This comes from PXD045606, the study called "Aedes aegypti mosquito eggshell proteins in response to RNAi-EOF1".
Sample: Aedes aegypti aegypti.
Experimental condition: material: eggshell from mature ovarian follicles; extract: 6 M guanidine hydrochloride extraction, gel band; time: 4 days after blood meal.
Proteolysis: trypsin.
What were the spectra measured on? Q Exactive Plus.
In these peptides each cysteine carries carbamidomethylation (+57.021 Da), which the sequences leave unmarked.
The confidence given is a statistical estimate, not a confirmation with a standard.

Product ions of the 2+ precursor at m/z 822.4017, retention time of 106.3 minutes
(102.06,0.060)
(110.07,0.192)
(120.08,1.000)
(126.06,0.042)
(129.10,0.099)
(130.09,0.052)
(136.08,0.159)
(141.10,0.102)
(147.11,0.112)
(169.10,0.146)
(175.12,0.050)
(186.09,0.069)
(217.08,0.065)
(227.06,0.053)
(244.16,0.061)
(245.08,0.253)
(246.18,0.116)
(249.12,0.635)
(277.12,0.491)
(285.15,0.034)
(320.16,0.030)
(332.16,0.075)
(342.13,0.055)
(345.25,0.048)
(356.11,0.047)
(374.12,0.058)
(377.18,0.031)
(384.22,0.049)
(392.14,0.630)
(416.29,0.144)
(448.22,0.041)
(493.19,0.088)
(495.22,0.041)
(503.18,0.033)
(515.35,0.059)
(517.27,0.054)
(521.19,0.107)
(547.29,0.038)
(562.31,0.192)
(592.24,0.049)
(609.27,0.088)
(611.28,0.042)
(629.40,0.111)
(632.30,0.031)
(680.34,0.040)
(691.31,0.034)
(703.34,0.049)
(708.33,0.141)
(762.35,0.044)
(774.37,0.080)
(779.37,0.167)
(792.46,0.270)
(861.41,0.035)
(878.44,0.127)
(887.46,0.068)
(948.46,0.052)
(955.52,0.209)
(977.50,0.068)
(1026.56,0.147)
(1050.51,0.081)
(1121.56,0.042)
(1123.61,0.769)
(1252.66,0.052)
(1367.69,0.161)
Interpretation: FEDEPAYYNVAVVK (99%)
Modified residues: none | Monoisotopic mass: 1642.7879 Da | Precursor mass error: +0.6 ppm | Matched intensity: 81% | Cleavages seen: 11 of 13 | Neutral mass: 1642.789 Da | Stretches of unproven order: F1-E2, A11-V12
Annotated peaks: 147.11 [y1 +K]; 246.18 [y2 +V]; 416.29 [y4 +AV]; 515.35 [y5 +V]; 629.40 [y6 +N]; 792.46 [y7 +Y]; 955.52 [y8 +Y]; 1026.56 [y9 +A]; 1123.61 [y10 +P]; 562.31 [y10++]; 1252.66 [y11 +E]; 1367.69 [y12 +D]; 277.12 [b2 +FE]; 392.14 [b3 +D]; 521.19 [b4 +E]; 129.10 [y1-H2O]; 130.09 [y1-NH3]; 503.18 [b4-H2O]; 249.12 [a2]; 493.19 [a4]; 141.10 [internal PA-CO]; 169.10 [internal PA]; 217.08 [internal ED-CO]; 227.06 [internal ED-H2O]; 245.08 [internal ED]; 285.15 [internal NVA]; 332.16 [internal PAY]; 342.13 [internal DEP]; 356.11 [internal EDE-H2O]; 374.12 [internal EDE]; 377.18 [internal YNV]; 384.22 [internal NVAV]; 448.22 [internal YNVA]; 495.22 [internal PAYY]; 609.27 [internal PAYYN]; 708.33 [internal PAYYNV]; 102.06 [immonium E]; 120.08 [immonium F]; 136.08 [immonium Y]